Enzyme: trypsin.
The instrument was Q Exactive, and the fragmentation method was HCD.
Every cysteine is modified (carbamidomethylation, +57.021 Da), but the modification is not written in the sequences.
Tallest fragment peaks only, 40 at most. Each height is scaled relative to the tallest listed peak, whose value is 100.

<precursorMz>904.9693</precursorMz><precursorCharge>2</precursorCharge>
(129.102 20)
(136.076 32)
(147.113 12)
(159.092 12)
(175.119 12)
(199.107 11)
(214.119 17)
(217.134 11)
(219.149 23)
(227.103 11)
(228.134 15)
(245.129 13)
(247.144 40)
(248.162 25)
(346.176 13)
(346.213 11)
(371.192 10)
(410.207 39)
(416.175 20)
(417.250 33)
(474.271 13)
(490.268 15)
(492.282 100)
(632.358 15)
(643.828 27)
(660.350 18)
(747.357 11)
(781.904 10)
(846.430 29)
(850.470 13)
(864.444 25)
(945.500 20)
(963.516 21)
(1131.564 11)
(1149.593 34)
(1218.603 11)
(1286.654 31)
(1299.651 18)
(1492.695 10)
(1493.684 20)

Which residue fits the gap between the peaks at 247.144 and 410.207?
The residue mass of tyrosine (Y) is 163.063, which matches the gap of 163.063.

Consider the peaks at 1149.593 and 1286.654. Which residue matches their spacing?
The observed gap, 137.061, agrees with the residue mass of histidine (H), 137.059.

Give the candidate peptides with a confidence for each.
  FVYIHWVGESVPFTK (prob. 99%)

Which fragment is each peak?
492.282  y4
247.144  b2
410.207  b3
1149.593  y10
136.076  imm. Y
1286.654  y11
846.430  b6
643.828  y11^2
864.444  y8
248.162  y2
219.149  a2
963.516  y9
129.102  y1-H2O
945.500  b7
1299.651  b11-H2O
660.350  b5
632.358  a5
474.271  y4-H2O
245.129  int PF
346.176  int PFT
147.113  y1
159.092  imm. W
217.134  int PF-CO
1218.603  b10
1131.564  b9
781.904  y13^2